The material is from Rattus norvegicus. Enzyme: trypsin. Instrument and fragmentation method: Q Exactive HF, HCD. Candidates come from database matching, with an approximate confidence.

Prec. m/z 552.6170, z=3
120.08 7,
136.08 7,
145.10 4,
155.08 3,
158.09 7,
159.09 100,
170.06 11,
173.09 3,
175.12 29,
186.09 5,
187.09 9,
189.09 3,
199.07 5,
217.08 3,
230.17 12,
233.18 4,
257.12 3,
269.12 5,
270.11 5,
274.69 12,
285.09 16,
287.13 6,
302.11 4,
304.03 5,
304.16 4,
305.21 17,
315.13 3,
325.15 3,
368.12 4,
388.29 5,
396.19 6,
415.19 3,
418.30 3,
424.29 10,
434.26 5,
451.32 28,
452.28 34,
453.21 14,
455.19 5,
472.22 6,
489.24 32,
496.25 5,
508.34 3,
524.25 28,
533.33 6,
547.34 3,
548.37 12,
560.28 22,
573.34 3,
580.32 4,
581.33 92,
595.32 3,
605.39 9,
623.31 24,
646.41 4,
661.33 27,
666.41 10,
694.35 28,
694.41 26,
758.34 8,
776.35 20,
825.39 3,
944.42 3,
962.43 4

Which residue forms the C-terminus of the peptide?
Arginine (R).

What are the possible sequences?
[TMTpro]-FEIWDTAGQER 99%

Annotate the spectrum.
120.08 imm F, 145.10 int TA-CO, 155.08 int TA-H2O, 158.09 y1-NH3, 159.09 imm W, 173.09 int TA, 175.12 y1, 186.09 int GQ, 189.09 int DT-CO, 199.07 int DT-H2O, 217.08 int DT, 257.12 int AGQ, 287.13 y2-NH3, 302.11 int WD, 304.16 y2, 305.21 intact tag, 315.13 int GQE, 415.19 y3-NH3, 424.29 a1, 452.28 b1, 472.22 y4-NH3, 489.24 y4, 560.28 y5, 581.33 b2, 661.33 y6, 666.41 a3, 694.41 b3, 758.34 y7-H2O, 776.35 y7, 944.42 y8-H2O, 962.43 y8

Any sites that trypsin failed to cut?
The peptide contains none.

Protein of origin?
Ras-related protein Rab-5A (Rab5a, M0RC99), residues 71 to 81 (shared; other genes: 3).

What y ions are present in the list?
y1, y2, y4, y5, y6, y7 and y8.

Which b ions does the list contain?
b1, b2 and b3.